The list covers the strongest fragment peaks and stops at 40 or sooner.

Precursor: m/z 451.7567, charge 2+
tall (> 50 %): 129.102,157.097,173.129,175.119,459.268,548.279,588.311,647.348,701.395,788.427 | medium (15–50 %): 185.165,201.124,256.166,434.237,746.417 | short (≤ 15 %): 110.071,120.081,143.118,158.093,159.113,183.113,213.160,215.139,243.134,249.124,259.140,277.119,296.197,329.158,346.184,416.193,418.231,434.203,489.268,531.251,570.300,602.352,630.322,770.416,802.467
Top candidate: [Carbamyl]-LVVNSATR (good)
Modified residues: carbamylation on the N-terminus
Calculated mass: 901.4981 Da
Precursor error: +0.8 ppm
Share of listed intensity explained: 49%
Cleavages seen: 5 of 7
Observed mass: 901.499 Da
Peak annotations:
647.348: y6
175.119: y1
129.102: a1
157.097: b1
548.279: y5
746.417: y7
256.166: b2
434.237: y4
158.093: y1-NH3
531.251: y5-NH3
630.322: y6-NH3
259.140: y2-NH3

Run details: Enzyme: trypsin. Fragmentation was carried out by HCD.